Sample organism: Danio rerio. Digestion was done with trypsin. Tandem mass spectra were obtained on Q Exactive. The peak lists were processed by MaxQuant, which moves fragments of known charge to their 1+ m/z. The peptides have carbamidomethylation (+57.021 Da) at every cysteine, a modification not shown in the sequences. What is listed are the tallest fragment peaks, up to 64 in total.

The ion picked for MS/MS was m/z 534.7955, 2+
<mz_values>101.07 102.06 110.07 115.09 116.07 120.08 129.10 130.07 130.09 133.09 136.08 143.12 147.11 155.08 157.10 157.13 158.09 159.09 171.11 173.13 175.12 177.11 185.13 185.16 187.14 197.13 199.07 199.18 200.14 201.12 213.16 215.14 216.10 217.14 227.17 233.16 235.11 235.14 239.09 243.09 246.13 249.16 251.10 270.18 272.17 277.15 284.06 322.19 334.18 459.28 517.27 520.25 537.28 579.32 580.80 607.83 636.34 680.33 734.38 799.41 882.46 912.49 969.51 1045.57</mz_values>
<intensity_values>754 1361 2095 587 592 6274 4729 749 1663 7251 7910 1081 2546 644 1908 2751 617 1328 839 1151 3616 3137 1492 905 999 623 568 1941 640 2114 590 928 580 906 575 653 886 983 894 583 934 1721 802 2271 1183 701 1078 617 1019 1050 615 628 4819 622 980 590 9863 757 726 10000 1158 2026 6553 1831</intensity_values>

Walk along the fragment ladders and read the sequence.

Precursor m/z 534.7955 at 2+ works out to 1067.576 Da neutral mass.

y ladder as read from the C-terminus, with water plus a proton (19.018) as the base:
y1 175.12: +156.10 = R
y2 322.19: +147.07 = F
y4 537.28: +215.09 = a gap that may be N + T, or Q + S (this step gives no order)
y5 636.34: +99.06 = V
y6 799.41: +163.07 = Y
y7 912.49: +113.08 = L/I
y8 969.51: +57.02 = G
Final y -> MH+: 99.07 = V

b ladder, starting at 1.007 for a proton, read from the N-terminus:
b ion 157.10: +156.09 = a gap that may be R, or G + V (this step gives no order)
b ion 270.18: +113.08 = L/I

Result: VGLYV[215.09]FR, incomplete where a mass is shown. L = Leu or Ile.

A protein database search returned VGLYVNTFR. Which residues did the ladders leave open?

The gap of 215.09 is NT, calculated 215.091.
Its calculated mass is 1067.576 Da, and the precursor gives 1067.576.

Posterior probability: 99%
Peaks accounted for:
- 175.12: y1
- 322.19: y2
- 537.28: y4
- 636.34: y5
- 799.41: y6
- 912.49: y7
- 969.51: y8
- 157.10: b2
- 270.18: b3
- 158.09: y1-17
- 520.25: y4-17
- 129.10: a2
- 143.12: internal GL-28
- 171.11: internal GL
- 216.10: internal NT
- 249.16: internal LY-28
- 277.15: internal LY
- 334.18: internal GLY
- 120.08: immonium F
- 136.08: immonium Y